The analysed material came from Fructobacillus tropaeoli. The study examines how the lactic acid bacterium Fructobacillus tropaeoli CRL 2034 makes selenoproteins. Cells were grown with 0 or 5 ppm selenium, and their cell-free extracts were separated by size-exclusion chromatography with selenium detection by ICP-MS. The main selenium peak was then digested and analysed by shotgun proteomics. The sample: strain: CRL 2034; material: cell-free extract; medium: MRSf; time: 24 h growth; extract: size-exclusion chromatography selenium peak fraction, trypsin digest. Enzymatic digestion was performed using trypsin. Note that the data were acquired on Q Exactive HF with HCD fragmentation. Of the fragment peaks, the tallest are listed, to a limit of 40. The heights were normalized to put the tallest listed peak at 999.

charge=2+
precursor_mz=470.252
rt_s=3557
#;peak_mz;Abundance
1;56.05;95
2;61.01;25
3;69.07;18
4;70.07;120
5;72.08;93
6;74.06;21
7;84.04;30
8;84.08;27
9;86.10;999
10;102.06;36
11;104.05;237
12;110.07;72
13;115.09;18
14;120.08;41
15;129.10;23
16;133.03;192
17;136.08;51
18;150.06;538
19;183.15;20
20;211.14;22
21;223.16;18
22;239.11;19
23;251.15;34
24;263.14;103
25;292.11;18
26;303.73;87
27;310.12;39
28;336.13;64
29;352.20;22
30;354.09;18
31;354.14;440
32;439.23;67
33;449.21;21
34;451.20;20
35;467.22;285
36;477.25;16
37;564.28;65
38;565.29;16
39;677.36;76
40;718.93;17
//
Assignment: DTHIPILM (prob. 0.98)
Chemical formula: C42H70N10O12S | Bond coverage: 5 of 7 | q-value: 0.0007 | Species: Fructobacillus tropaeoli | Specificity: one end was not made by the enzyme | Order taken from the database: D1-H3
Peak annotations:
- 150.06: y1+
- 263.14: y2+
- 354.14: b3+
- 467.22: b4+
- 564.28: b5+
- 677.36: b6+
- 336.13: b3-H2O+
- 449.21: b4-H2O+
- 439.23: a4+
- 183.15: internal IP-CO
- 211.14: internal IP
- 223.16: internal HI-CO
- 239.11: internal TH
- 251.15: internal HI
- 352.20: internal THI
- 70.07: imm. P
- 74.06: imm. T
- 86.10: imm. L/I
- 104.05: imm. M
- 110.07: imm. H